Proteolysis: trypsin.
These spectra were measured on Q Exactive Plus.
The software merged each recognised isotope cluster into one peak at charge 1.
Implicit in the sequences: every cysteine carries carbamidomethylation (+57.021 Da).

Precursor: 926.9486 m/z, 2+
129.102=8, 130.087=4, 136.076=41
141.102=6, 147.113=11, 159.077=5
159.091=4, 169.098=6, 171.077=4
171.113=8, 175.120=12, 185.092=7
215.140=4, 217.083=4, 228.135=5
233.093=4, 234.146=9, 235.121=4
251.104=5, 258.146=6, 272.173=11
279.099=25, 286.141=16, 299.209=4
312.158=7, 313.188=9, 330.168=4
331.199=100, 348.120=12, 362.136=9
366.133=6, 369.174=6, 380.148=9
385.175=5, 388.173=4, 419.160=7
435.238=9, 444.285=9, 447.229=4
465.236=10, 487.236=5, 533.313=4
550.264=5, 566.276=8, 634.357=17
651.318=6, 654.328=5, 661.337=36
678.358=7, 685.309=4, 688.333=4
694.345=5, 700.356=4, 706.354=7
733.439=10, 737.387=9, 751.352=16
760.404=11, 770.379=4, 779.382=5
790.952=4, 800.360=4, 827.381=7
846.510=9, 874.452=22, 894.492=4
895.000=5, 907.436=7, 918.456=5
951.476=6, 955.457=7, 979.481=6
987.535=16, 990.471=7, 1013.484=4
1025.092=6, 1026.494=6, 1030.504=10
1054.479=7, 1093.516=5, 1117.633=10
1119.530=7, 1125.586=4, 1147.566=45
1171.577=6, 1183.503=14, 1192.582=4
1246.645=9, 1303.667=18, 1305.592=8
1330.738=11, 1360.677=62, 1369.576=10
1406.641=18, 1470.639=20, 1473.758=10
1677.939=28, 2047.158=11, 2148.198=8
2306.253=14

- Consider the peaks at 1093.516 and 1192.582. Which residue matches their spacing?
  Gap 99.066: valine (V), residue mass 99.068.

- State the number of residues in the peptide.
  Residue count: 17.

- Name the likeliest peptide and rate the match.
  YN[Deamidated]TLGGVCLNVGCIPSK, high, 98%

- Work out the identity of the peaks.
  147.113: y1
234.146: y2
331.199: y3
444.285: y4
661.337: y6
760.404: y7
874.452: y8
987.535: y9
1147.566: y10
1246.645: y11
1303.667: y12
1360.677: y13
1473.758: y14
737.387: y14²⁺
279.099: b2
380.148: b3
550.264: b5
706.354: b7
1093.516: b10
1192.582: b11
129.102: y1-H2O
130.087: y1-NH3
313.188: y3-H2O
362.136: b3-H2O
688.333: b7-H2O
251.104: a2
678.358: a7
918.456: prec-NH3²⁺
171.113: internal LG
185.092: internal PS
215.140: internal TL
217.083: internal N[Deamidated]T
228.135: internal LN
312.158: internal N[Deamidated]TL-H2O
330.168: internal N[Deamidated]TL
388.173: internal CLN
487.236: internal VCLN
136.076: Imm-Y

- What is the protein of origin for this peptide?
  Dihydrolipoyl dehydrogenase (lpdA, A0A7H8UKG2), residues 38 to 54; number of other genes with the same peptide: 2.

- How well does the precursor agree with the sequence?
  A theoretical m/z of 926.9502 puts the error at -1.8 ppm.

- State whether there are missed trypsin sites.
  Zero.

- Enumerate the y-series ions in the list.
  y1, y2, y3, y4, y6, y7, y8, y9, y10, y11, y12, y13 and y14.